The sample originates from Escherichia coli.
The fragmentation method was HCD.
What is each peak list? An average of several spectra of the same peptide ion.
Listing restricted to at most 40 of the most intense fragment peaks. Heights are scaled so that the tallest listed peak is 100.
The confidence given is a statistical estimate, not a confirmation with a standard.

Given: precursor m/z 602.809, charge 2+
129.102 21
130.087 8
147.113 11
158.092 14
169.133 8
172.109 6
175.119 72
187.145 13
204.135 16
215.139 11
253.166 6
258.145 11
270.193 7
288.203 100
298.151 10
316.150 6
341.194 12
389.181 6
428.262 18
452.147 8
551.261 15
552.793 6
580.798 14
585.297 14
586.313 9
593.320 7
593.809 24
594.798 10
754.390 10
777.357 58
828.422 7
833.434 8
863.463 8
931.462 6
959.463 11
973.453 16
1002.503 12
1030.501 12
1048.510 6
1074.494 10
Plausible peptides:
1. ITGRPESSMAR (secure)
Formula: C48H85N17O17S | Calculated monoisotopic mass: 1203.6030 Da | Species: Escherichia coli
Explained peaks: 175.119: y1 +R | 551.261: y5 | 777.357: y7 +PE | 389.181: y7^2+ | 215.139: b2 +IT | 428.262: b4 +GR | 828.422: b8 | 959.463: b9 +M | 1030.501: b10 +A | 158.092: y1-17 | 973.453: y9-17 | 1074.494: y10-17 | 187.145: a2 | 931.462: a9 | 1002.503: a10 | 593.809: prec-18^2+